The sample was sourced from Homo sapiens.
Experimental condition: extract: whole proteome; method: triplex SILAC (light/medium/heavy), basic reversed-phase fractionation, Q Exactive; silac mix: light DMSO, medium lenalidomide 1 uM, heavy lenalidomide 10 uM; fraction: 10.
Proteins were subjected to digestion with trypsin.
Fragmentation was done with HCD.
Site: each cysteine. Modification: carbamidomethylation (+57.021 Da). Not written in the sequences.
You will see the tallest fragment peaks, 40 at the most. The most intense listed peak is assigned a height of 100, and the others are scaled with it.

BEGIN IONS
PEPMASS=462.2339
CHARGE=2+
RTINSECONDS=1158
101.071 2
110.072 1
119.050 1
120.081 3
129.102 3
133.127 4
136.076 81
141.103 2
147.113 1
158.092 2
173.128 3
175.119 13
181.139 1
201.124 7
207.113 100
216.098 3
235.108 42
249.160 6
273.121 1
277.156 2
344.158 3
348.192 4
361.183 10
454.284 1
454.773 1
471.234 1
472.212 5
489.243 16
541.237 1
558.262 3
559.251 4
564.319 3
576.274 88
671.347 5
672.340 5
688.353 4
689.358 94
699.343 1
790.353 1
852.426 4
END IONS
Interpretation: AYLSQGER (99%)
Modified residues: none
Calculated mass: 922.4508 Da
Error: +2.6 ppm
Bond coverage: 6 of 7
Residues whose order the peaks leave open: G6-E7
What each peak is: 101.071 (imm Q) | 136.076 (imm Y) | 158.092 (y1-NH3) | 173.128 (int. LS-CO) | 175.119 (y1) | 201.124 (int. LS) | 207.113 (a2) | 216.098 (int. SQ) | 235.108 (b2) | 249.160 (int. YL-CO) | 273.121 (int. SQG) | 277.156 (int. YL) | 344.158 (y3-NH3) | 348.192 (b3) | 361.183 (y3) | 471.234 (y4-H2O) | 472.212 (y4-NH3) | 489.243 (y4) | 558.262 (y5-H2O) | 559.251 (y5-NH3) | 576.274 (y5) | 671.347 (y6-H2O) | 689.358 (y6) | 852.426 (y7)